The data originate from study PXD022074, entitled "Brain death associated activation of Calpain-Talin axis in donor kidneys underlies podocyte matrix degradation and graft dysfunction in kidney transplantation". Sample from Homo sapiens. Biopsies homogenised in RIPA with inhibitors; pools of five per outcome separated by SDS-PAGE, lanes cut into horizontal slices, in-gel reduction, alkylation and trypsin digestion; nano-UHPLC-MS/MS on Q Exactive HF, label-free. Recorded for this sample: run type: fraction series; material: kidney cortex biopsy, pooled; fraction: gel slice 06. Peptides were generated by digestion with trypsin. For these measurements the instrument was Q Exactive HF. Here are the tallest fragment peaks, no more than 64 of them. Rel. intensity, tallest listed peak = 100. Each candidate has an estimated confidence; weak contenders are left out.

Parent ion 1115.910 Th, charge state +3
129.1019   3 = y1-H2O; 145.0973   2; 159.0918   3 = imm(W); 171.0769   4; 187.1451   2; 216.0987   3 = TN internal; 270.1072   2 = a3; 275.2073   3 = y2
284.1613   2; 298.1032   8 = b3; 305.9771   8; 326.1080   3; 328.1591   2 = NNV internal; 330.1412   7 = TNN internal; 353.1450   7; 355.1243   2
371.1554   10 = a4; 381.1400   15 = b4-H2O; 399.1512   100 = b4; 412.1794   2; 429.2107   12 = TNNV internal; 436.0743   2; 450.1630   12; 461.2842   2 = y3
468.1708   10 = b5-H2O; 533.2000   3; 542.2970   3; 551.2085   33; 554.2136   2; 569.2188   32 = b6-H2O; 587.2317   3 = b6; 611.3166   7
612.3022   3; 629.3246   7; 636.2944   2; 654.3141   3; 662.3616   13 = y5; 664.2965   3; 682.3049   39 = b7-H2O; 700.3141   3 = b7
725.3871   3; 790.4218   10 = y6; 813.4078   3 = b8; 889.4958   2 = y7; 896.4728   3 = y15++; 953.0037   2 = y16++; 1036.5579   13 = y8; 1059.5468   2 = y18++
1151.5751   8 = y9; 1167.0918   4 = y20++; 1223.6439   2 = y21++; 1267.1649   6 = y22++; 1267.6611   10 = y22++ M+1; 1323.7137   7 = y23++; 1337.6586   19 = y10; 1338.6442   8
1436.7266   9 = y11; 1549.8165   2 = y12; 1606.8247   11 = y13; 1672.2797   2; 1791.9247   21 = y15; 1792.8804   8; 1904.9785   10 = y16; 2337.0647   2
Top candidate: [Gln->pyro-Glu]-QDATSTIISITNNVIGQGLVWDFVQSNWKK [confident]
Modifications: cyclisation to pyroglutamate on the N-terminus; Formula: C151H233N39O47; Theoretical neutral mass: 3344.7041 Da; Matched intensity: 75%; From protein: Aminopeptidase N (ANPEP, P15144); Protein positions: 857-886